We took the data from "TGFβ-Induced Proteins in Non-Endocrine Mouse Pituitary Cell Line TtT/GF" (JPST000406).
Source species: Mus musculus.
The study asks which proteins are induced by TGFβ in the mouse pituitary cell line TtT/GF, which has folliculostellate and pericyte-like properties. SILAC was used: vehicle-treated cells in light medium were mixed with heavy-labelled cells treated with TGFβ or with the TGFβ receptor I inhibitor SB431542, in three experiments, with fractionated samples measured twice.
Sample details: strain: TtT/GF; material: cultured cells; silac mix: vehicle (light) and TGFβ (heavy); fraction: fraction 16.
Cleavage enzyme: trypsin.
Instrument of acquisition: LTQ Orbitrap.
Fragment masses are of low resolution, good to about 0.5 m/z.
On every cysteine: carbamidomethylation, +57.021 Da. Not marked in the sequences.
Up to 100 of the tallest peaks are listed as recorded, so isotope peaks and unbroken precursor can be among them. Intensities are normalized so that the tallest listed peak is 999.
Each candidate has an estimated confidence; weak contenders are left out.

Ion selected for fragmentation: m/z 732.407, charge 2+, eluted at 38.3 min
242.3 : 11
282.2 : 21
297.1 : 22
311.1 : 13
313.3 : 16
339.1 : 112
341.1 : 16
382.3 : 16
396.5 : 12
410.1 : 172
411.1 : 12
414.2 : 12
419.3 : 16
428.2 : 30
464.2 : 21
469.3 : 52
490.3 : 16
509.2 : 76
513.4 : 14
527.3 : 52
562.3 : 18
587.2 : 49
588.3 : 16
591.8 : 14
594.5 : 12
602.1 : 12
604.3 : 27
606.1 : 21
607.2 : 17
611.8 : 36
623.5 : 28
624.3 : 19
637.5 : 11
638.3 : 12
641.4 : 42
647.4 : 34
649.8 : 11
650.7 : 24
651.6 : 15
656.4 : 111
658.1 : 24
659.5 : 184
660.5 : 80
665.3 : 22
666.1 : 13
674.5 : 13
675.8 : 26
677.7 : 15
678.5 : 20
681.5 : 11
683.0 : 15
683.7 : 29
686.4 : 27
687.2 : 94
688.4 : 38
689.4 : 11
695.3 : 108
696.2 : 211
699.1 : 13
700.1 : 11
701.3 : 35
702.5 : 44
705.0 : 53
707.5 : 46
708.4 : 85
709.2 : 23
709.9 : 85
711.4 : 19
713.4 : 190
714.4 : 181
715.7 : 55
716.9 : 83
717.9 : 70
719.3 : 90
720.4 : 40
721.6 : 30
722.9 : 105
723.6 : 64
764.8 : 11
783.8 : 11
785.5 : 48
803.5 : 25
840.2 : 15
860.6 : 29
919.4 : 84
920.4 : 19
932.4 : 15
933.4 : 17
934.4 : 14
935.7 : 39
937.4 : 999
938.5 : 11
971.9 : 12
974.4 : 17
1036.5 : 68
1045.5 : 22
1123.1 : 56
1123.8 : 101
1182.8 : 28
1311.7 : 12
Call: IGAVSVPVHNAHEK[+6.0201], confident, 99%
Elemental formula: C58[13C]6H104N20O19; Protein's organism: Mus musculus; Stretches of unproven order: G2-A3, P7-H9, N10-A11
Peak identities:
y2: 282.2
y5: 604.3
y8: 937.4
y8++: 469.3
y9: 1036.5
y10: 1123.8
y11++: 611.8
y13++: 675.8
b5: 428.2
b6: 527.3
b9: 860.6
b11: 1045.5
b12: 1182.8
b13++: 656.4
y8-H2O: 919.4
b5-H2O: 410.1
b6-H2O: 509.2
b5-H2O isotope: 411.1
y8-H2O isotope: 920.4
y8 isotope: 938.5